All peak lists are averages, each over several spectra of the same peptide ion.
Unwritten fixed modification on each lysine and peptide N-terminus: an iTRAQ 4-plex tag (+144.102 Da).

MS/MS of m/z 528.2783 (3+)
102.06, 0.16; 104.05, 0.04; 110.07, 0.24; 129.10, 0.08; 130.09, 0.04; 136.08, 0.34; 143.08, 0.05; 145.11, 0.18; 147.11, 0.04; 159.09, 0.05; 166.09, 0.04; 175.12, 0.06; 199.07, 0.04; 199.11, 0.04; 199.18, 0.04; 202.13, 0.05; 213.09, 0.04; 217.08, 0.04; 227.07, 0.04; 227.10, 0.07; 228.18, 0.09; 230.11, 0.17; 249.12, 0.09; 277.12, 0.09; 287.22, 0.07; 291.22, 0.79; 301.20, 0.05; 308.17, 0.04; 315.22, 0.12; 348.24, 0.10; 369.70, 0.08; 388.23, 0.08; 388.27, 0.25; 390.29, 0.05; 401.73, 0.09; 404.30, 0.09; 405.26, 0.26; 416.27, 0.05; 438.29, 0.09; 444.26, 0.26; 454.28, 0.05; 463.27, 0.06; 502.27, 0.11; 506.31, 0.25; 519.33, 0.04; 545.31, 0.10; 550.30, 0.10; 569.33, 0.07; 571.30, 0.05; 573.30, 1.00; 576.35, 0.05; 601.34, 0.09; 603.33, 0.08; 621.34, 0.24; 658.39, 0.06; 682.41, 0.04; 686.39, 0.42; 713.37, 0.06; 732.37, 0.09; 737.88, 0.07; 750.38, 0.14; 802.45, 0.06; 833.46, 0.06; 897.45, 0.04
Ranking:
1. GIEEIFEDTNK [0.99]
Elemental formula: C64[13C]6H111N15[15N]2O24
Cleavages seen: 10 of 10
Assigned peaks: b4 = 573.30, y1 = 291.22, b5 = 686.39, y2 = 405.26, b3 = 444.26, y3 = 506.31, y4 = 621.34, tag ion = 145.11, imm E = 102.06, y5 = 750.38, b2 = 315.22, a4 = 545.31, y5-H2O = 732.37, int(FE) = 277.12, int(FE-CO) = 249.12, y2-NH3 = 388.23, y4-H2O = 603.33, a2 = 287.22, a5 = 658.39, b6 = 833.46, b1 = 202.13, a3 = 416.27, int(DT) = 217.08, int(DT-H2O) = 199.07, y6 = 897.45

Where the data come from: The sample was taken from Plasmodium falciparum. Spectra were acquired by HCD fragmentation.